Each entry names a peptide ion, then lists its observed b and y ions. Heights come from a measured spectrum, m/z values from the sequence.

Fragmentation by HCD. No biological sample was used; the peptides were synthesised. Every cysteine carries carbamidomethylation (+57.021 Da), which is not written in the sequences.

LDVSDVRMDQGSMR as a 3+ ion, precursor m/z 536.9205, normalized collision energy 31
• [175.119 0.08] (y1)
• [229.118 0.40] (b2)
• [328.187 0.03] (b3)
• [450.213 0.03] (y4)
• [490.724 0.03] (y8(2+))
• [540.258 0.83] (y9(2+))
• [578.271 0.13] (y5)
• [580.274 0.01] (b10(2+))
• [597.771 0.18] (y10(2+))
• [641.287 0.74] (y11(2+))
• [690.822 1.00] (y12(2+))
• [693.298 0.01] (y6)
• [748.335 0.83] (y13(2+))
• [824.339 0.03] (y7)

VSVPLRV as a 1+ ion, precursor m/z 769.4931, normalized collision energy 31
• [187.108 0.01] (b2)
• [274.187 0.01] (y2)
• [484.324 0.09] (y4)
• [496.313 0.01] (b5)
• [583.393 0.03] (y5)
• [652.414 0.12] (b6)
• [670.425 1.00] (y6)

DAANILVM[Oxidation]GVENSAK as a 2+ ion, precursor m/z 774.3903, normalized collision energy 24
• [147.113 0.04] (y1)
• [187.071 0.14] (b2)
• [218.150 0.05] (y2)
• [258.108 0.13] (b3)
• [305.182 0.07] (y3)
• [372.151 0.53] (b4)
• [419.225 0.10] (y4)
• [475.734 0.02] (y9(2+))
• [485.235 0.60] (b5)
• [532.276 0.04] (y10(2+))
• [548.267 0.17] (y5)
• [588.818 0.04] (y11(2+))
• [598.320 0.24] (b6)
• [645.840 0.08] (y12(2+))
• [647.336 0.05] (y6)
• [681.358 0.08] (y13(2+))
• [697.388 0.15] (b7)
• [704.357 0.41] (y7)
• [844.423 0.08] (b8)
• [851.393 0.66] (y8)
• [901.445 0.03] (b9)
• [950.461 0.79] (y9)
• [1000.513 0.05] (b10)
• [1063.545 1.00] (y10)
• [1129.556 0.02] (b11)
• [1176.629 0.17] (y11)
• [1290.672 0.06] (y12)
• [1330.631 0.01] (b13)
• [1361.709 0.01] (y13)

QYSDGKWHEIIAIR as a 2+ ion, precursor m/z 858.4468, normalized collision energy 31
• [175.119 0.37] (y1)
• [288.203 0.08] (y2)
• [292.129 0.11] (b2)
• [359.240 0.29] (y3)
• [379.161 0.06] (b3)
• [426.259 0.02] (y7(2+))
• [472.324 0.24] (y4)
• [494.188 0.04] (b4)
• [519.298 0.07] (y8(2+))
• [583.346 0.07] (y9(2+))
• [585.408 0.29] (y5)
• [611.856 0.53] (y10(2+))
• [669.370 0.10] (y11(2+))
• [679.305 0.06] (b6)
• [712.886 0.34] (y12(2+))
• [714.451 0.41] (y6)
• [794.418 0.23] (y13(2+))
• [851.510 1.00] (y7)
• [865.384 0.06] (b7)
• [1002.443 0.02] (b8)
• [1037.589 0.90] (y8)
• [1131.485 0.02] (b9)
• [1165.684 0.08] (y9)
• [1222.705 0.31] (y10)
• [1244.569 0.02] (b10)
• [1337.732 0.11] (y11)
• [1357.654 0.03] (b11)
• [1424.765 0.28] (y12)
• [1541.775 0.02] (b13)
• [1587.828 0.02] (y13)

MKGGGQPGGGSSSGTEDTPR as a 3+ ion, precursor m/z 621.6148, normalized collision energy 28
• [175.119 0.02] (y1)
• [260.143 0.10] (b2)
• [272.172 0.15] (y2)
• [280.136 0.02] (b6(2+))
• [328.663 0.02] (b7(2+))
• [357.174 0.05] (b8(2+))
• [359.672 0.09] (y6(2+))
• [373.219 0.21] (y3)
• [385.684 0.04] (b9(2+))
• [388.183 0.03] (y7(2+))
• [414.195 0.08] (b10(2+))
• [431.699 0.08] (y8(2+))
• [457.711 0.14] (b11(2+))
• [475.215 0.07] (y9(2+))
• [488.246 0.31] (y4)
• [501.227 0.08] (b12(2+))
• [518.731 0.03] (y10(2+))
• [544.743 0.06] (b13(2+))
• [547.241 0.02] (y11(2+))
• [559.266 0.62] (b6)
• [573.254 0.05] (b14(2+))
• [575.752 0.01] (y12(2+))
• [604.263 0.09] (y13(2+))
• [617.289 0.45] (y5)
• [623.778 0.05] (b15(2+))
• [652.789 1.00] (y14(2+))
• [656.318 0.02] (b7)
• [688.299 0.03] (b16(2+))
• [713.340 0.09] (b8)
• [718.337 0.29] (y6)
• [745.812 0.02] (b17(2+))
• [770.361 0.09] (b9)
• [775.358 0.75] (y7)
• [802.351 0.05] (y18(2+))
• [827.383 0.17] (b10)
• [862.390 0.55] (y8)
• [866.398 0.03] (y19(2+))
• [914.415 0.20] (b11)
• [949.422 0.29] (y9)
• [1001.447 0.10] (b12)
• [1036.454 0.08] (y10)
• [1088.479 0.04] (b13)
• [1093.476 0.06] (y11)
• [1145.500 0.03] (b14)
• [1150.497 0.06] (y12)
• [1207.519 0.05] (y13)
• [1304.571 0.02] (y14)

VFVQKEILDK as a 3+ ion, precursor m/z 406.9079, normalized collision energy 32
• [147.113 0.76] (y1)
• [247.144 0.45] (b2)
• [262.140 0.76] (y2)
• [375.224 0.52] (y3)
• [486.790 0.30] (y8(2+))
• [488.308 0.41] (y4)
• [560.324 0.19] (y9(2+))
• [617.350 0.54] (y5)
• [745.445 1.00] (y6)
• [873.504 0.45] (y7)

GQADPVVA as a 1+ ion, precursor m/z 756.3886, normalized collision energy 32
• [186.087 0.70] (b2)
• [189.123 0.28] (y2)
• [257.124 0.22] (b3)
• [288.192 0.04] (y3)
• [372.151 0.42] (b4)
• [385.245 1.00] (y4)
• [469.204 0.17] (b5)
• [500.271 0.05] (y5)
• [568.273 0.68] (b6)
• [667.341 0.53] (b7)

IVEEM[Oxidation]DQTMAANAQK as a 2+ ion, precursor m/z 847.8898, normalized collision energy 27
• [147.113 0.21] (y1)
• [213.160 0.69] (b2)
• [275.171 0.23] (y2)
• [342.202 0.33] (b3)
• [346.208 0.31] (y3)
• [460.251 0.67] (y4)
• [471.245 0.23] (b4)
• [531.289 0.74] (y5)
• [602.326 1.00] (y6)
• [612.771 0.15] (y11(2+))
• [618.280 0.15] (b5)
• [677.292 0.13] (y12(2+))
• [733.366 0.64] (y7)
• [741.814 0.46] (y13(2+))
• [791.348 0.21] (y14(2+))
• [834.414 0.92] (y8)
• [861.366 0.15] (b7)
• [962.472 0.38] (y9)
• [1077.499 0.69] (y10)
• [1093.454 0.10] (b9)
• [1164.491 0.15] (b10)
• [1224.535 0.46] (y11)
• [1235.528 0.08] (b11)
• [1353.577 0.38] (y12)
• [1420.608 0.05] (b13)
• [1482.620 0.33] (y13)

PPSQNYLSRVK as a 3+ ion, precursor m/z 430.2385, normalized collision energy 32
• [147.113 0.05] (y1)
• [195.113 0.02] (b2)
• [245.161 0.02] (y4(2+))
• [246.181 0.03] (y2)
• [282.145 0.07] (b3)
• [301.703 0.04] (y5(2+))
• [383.235 0.03] (y6(2+))
• [402.282 0.05] (y3)
• [410.203 0.29] (b4)
• [489.314 1.00] (y4)
• [504.285 0.02] (y8(2+))
• [522.267 0.06] (b9(2+))
• [524.246 0.60] (b5)
• [547.801 0.08] (y9(2+))
• [596.328 0.19] (y10(2+))
• [602.398 0.59] (y5)
• [687.310 0.12] (b6)
• [765.462 0.09] (y6)
• [879.505 0.07] (y7)
• [1007.563 0.03] (y8)
• [1094.595 0.05] (y9)

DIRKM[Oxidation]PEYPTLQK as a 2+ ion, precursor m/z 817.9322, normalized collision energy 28
• [147.113 0.17] (y1)
• [275.171 0.28] (y2)
• [385.219 0.06] (b3)
• [388.255 0.17] (y3)
• [586.356 0.39] (y5)
• [624.308 0.06] (b10(2+))
• [660.350 0.11] (b5)
• [680.850 0.22] (b11(2+))
• [703.877 0.06] (y11(2+))
• [744.879 0.39] (b12(2+))
• [749.419 0.17] (y6)
• [760.419 1.00] (y12(2+))
• [886.445 0.17] (b7)
• [975.515 0.11] (y8)
• [1049.508 0.28] (b8)
• [1360.693 0.11] (b11)

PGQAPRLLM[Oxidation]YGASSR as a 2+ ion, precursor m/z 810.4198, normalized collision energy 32
• [175.119 0.67] (y1)
• [283.140 1.00] (b3)
• [354.177 0.67] (b4)
• [640.305 0.33] (y6)

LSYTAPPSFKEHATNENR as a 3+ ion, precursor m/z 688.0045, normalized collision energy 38
• [175.119 0.26] (y1)
• [201.123 0.18] (b2)
• [289.162 0.21] (y2)
• [418.204 0.02] (y3)
• [421.199 0.02] (y7(2+))
• [532.247 0.06] (y4)
• [549.768 0.06] (y9(2+))
• [623.302 0.09] (y10(2+))
• [633.295 0.17] (y5)
• [666.818 0.11] (y11(2+))
• [704.332 0.29] (y6)
• [715.345 0.54] (y12(2+))
• [763.871 1.00] (y13(2+))
• [799.390 0.07] (y14(2+))
• [841.391 0.47] (y7)
• [970.434 0.32] (y8)
• [1098.529 0.16] (y9)
• [1245.597 0.03] (y10)
• [1332.629 0.12] (y11)
• [1429.682 0.18] (y12)
• [1526.735 0.02] (y13)